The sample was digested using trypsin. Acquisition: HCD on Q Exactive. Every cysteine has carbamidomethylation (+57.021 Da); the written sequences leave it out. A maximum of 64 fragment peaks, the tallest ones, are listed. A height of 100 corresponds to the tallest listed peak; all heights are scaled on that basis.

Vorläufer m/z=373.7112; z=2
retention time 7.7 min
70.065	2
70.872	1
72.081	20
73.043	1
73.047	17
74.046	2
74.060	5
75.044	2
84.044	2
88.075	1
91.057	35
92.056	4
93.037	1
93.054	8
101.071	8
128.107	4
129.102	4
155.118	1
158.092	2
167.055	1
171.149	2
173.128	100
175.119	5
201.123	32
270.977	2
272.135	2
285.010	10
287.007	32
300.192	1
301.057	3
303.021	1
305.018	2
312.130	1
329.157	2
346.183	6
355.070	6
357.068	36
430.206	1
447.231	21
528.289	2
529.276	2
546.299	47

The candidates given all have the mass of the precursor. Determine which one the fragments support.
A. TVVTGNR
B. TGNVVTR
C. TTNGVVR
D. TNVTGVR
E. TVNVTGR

A. The b and y ion matches total 6 for A, 1 for B, 1 for C, 1 for D and 3 for E.

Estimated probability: 98%
Identified fragments: 173.128 a2 | 546.299 y5 | 201.123 b2 | 447.231 y4 | 72.081 Imm-V | 346.183 y3 | 74.060 a1 | 175.119 y1 | 329.157 y3-17 | 529.276 y5-17 | 528.289 y5-18 | 158.092 y1-17 | 272.135 y2-17 | 430.206 y4-17 | 300.192 b3